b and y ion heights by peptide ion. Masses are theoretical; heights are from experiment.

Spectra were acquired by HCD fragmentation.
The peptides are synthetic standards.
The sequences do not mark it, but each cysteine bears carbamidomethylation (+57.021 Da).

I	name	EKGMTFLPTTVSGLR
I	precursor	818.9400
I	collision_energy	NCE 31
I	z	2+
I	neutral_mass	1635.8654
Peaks
• 830.473 = 999 y8+
• 1191.673 = 280 y11+
• 943.557 = 260 y9+
• 1379.735 = 250 y13+
• 1090.625 = 240 y10+
• 754.419 = 80 y14++
• 807.407 = 80 b7+
• 315.166 = 70 b3+
• 258.145 = 60 b2+
• 446.207 = 50 b4+
• 1322.714 = 50 y12+
• 175.119 = 40 y1+
• 432.257 = 40 y4+
• 694.323 = 30 b6+
• 733.420 = 30 y7+
• 531.325 = 20 y5+
• 547.254 = 20 b5+
• 632.373 = 20 y6+
• 345.224 = 10 y3+
$$$$

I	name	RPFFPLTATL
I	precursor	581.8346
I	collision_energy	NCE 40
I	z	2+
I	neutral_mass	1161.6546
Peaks
• 548.298 = 999 b4+
• 233.150 = 410 y2+
• 758.435 = 410 b6+
• 859.482 = 320 b7+
• 930.520 = 240 b8+
• 132.102 = 170 y1+
• 323.179 = 130 b5++
• 401.230 = 130 b3+
• 254.161 = 60 b2+
• 430.245 = 60 b7++
• 645.351 = 30 b5+
• 1031.567 = 30 b9+
• 379.721 = 10 b6++
$$$$

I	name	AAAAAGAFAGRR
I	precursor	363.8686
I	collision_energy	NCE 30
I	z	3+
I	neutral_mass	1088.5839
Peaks
• 474.262 = 999 y10++
• 175.119 = 619 y1+
• 143.081 = 539 b2+
• 403.225 = 500 y8++
• 438.744 = 490 y9++
• 509.781 = 200 y11++
• 367.706 = 190 y7++
• 214.119 = 120 b3+
• 303.677 = 50 y5++
• 459.279 = 50 y4+
• 606.347 = 50 y5+
• 734.406 = 50 y7+
• 339.196 = 40 y6++
• 388.242 = 30 y3+
• 458.243 = 30 b11++
$$$$